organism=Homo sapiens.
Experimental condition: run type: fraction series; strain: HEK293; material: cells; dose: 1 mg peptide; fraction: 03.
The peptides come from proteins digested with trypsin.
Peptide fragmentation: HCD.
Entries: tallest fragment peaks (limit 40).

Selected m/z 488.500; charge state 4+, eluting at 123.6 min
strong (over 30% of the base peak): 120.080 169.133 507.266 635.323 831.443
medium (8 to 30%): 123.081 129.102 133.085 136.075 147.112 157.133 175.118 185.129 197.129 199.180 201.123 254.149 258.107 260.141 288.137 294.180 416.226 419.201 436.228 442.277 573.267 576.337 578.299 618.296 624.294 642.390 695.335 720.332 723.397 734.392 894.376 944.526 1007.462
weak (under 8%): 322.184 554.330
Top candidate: [Carbamyl]-LAMQEFMILPVGAANFR
Conf.: 99%
Modified residues: carbamylation on the N-terminus
Theoretical neutral mass: 1949.9856 Da
Matched intensity: 67%
Neutral mass: 1949.971 Da
Residues the ladder does not order: L1-M7
Identified fragments:
120.080  imm(F)
129.102  a1
169.133  internal PV-CO
175.118  y1
197.129  internal PV
254.149  internal PVG
258.107  internal QE
322.184  y2
416.226  y8++
419.201  y3-NH3
436.228  y3
507.266  y4
578.299  y5
618.296  y6-NH3
635.323  y6
734.392  y7
831.443  y8
894.376  b7
944.526  y9
1007.462  b8